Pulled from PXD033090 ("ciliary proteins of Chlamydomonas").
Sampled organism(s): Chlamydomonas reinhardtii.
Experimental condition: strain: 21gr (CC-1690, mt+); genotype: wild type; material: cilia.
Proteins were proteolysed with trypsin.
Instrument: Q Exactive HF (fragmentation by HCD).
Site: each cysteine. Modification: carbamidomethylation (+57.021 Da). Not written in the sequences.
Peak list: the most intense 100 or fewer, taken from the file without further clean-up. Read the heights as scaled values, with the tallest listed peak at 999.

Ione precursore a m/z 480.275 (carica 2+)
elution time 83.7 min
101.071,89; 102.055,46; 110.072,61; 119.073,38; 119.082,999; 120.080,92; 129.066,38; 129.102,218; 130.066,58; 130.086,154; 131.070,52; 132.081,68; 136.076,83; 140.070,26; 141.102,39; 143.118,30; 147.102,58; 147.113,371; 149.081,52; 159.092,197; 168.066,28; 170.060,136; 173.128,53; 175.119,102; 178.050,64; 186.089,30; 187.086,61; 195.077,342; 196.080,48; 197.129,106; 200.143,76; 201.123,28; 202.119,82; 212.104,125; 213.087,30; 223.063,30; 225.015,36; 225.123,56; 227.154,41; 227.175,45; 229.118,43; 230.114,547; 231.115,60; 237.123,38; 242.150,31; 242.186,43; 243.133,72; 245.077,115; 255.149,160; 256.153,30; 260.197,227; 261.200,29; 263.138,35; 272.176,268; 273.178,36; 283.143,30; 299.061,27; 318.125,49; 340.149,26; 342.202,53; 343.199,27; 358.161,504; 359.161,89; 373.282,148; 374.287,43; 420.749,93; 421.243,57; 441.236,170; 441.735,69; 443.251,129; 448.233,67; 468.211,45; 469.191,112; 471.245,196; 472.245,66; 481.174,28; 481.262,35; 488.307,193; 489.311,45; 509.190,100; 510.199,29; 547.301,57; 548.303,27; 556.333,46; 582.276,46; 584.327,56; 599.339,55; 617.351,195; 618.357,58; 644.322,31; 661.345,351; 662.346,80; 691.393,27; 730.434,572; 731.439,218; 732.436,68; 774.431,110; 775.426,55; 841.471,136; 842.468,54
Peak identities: y1 +K (147.113), y2 +L (260.197), y3 +L (373.282), y4 +D (488.307), y5 +E (617.351), y6 +L (730.434), b2 +TQ (230.114), b3 +L (343.199), y1-H2O (129.102), y1-NH3 (130.086), y2-H2O (242.186), y5-H2O (599.339), y7-NH3 (841.471), y7-H2O 2+ (420.749), b2-H2O (212.104), b2-NH3 (213.087), a2 (202.119), internal-LED-H2O (340.149), internal-DLL (342.202), internal-LED (358.161), internal-LEDL (471.245), immonium Q (101.071), immonium E (102.055), b2 iso1 (231.115), y2 iso1 (261.200), internal-LED iso1 (359.161), y3 iso1 (374.287), internal-LEDL iso1 (472.245), y4 iso1 (489.311), y5 iso1 (618.357), y6 iso1 (731.439), y6 iso2 (732.436), y7-NH3 iso1 (842.468)
Peptide call: TQLEDLLK
Match confidence: high
Elemental formula: C42H74N10O15; Share of listed intensity explained: 45%; Backbone bonds with an ion: 6 of 7; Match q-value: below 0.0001; Observed mass: 958.535 Da; Stretches of unproven order: T1-Q2